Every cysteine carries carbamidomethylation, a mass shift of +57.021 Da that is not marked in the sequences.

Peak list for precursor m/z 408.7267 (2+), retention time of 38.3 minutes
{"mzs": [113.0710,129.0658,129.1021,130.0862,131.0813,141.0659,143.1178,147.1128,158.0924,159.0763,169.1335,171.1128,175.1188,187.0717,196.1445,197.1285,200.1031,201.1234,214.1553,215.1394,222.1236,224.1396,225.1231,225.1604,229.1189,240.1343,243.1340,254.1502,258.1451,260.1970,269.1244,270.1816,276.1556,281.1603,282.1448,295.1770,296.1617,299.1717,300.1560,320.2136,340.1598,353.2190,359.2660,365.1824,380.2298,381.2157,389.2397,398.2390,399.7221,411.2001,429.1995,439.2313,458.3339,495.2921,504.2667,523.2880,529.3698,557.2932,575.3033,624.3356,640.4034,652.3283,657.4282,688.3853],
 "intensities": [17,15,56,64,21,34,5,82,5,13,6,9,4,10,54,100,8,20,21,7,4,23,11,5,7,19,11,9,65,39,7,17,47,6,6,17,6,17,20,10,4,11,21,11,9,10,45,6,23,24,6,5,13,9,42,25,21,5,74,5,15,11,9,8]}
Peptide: QLADIEK 0.99
Modified residues: none
Monoisotopic mass: 815.4389 Da
Precursor mass error: -0.0 ppm
Share of listed intensity explained: 54%
Bond coverage: 6 of 6
Order not shown by the fragments: none
Peaks accounted for:
- 129.1021: y1-H2O
- 130.0862: y1-NH3
- 147.1128: y1
- 187.0717: int. AD
- 201.1234: int. DI-CO
- 214.1553: a2
- 215.1394: int. IE-CO
- 224.1396: b2-H2O
- 225.1231: b2-NH3
- 229.1189: int. DI
- 243.1340: int. IE
- 258.1451: y2-H2O
- 276.1556: y2
- 295.1770: b3-H2O
- 296.1617: b3-NH3
- 300.1560: int. LAD
- 389.2397: y3
- 399.7221: precursor-H2O(2+)
- 429.1995: int. ADIE
- 504.2667: y4
- 523.2880: b5-H2O
- 557.2932: y5-H2O
- 575.3033: y5
- 652.3283: b6-H2O
- 688.3853: y6
Another precursor seems to contribute: GTQAVVLK, 2+, precursor 408.25. Ions: b2 159.0763, y2 260.1970, y3 359.2660, y4 458.3339, y5 529.3698, y6 657.4282

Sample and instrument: Sample origin: Mycobacterium tuberculosis H37Rv. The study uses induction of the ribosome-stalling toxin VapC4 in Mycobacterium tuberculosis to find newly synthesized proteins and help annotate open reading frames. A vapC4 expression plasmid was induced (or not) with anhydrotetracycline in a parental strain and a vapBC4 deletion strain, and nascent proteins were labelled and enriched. The protease used was trypsin. Recorded on Orbitrap Eclipse.